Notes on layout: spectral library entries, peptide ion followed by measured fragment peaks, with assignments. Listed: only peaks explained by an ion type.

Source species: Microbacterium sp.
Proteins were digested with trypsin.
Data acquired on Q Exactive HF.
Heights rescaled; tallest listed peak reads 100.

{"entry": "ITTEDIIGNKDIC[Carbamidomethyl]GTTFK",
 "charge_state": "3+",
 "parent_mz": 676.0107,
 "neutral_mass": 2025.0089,
 "peak_mz": [147.112,185.092,187.144,197.128,201.123,203.103,215.139,229.118,231.098,245.078,294.181,298.175,328.113,346.124,447.171,459.211,542.249,553.292,560.258,713.334,826.411,941.437,1183.587,1240.598,1353.681],
 "int": [9.28,33.79,100.00,9.25,12.46,32.71,49.39,10.80,11.54,9.99,18.87,9.53,11.91,81.79,13.20,15.31,15.12,10.14,15.06,41.31,29.25,36.21,11.99,86.87,16.52],
 "annotation": ["y1","int TT-H2O","a2","b2-H2O","int DI-CO","int TT","b2","int DI","int TE","int ED","y2","b3-H2O","int TED-H2O","int TED","int TTED","int TEDI","b5-H2O","y5","b5","y6","y7","y8","y10","y11","y12"]}
P(correct): 0.99

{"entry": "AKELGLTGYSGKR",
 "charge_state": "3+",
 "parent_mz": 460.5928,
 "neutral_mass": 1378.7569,
 "peak_mz": [102.055,136.076,175.119,183.113,200.139,329.182,360.235,384.706,447.265,499.291,610.330,612.372,667.355,768.400,938.507],
 "int": [13.65,88.04,88.62,29.18,44.28,17.94,18.32,12.74,90.94,14.71,30.46,12.26,100.00,69.16,36.44],
 "annotation": ["immonium E","immonium Y","y1","b2-NH3","b2","b3","y3","y7²⁺","y4","b5","y5","b6","y6","y7","y9"]}
P(correct): 0.99

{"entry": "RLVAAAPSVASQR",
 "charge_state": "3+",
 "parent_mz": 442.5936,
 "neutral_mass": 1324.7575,
 "peak_mz": [157.096,175.119,185.094,390.210,440.301,461.248,483.341,511.337,554.379,560.316,582.373,647.354,744.405,748.443,766.457],
 "int": [17.00,63.87,15.88,28.15,21.46,93.21,15.55,96.24,72.56,49.02,100.00,88.82,22.36,17.88,17.57],
 "annotation": ["int PS-CO","y1","int PS","y3","b4","y4","a5","b5","a6","y5","b6","y6","y7","b8-H2O","b8"]}
P(correct): 0.99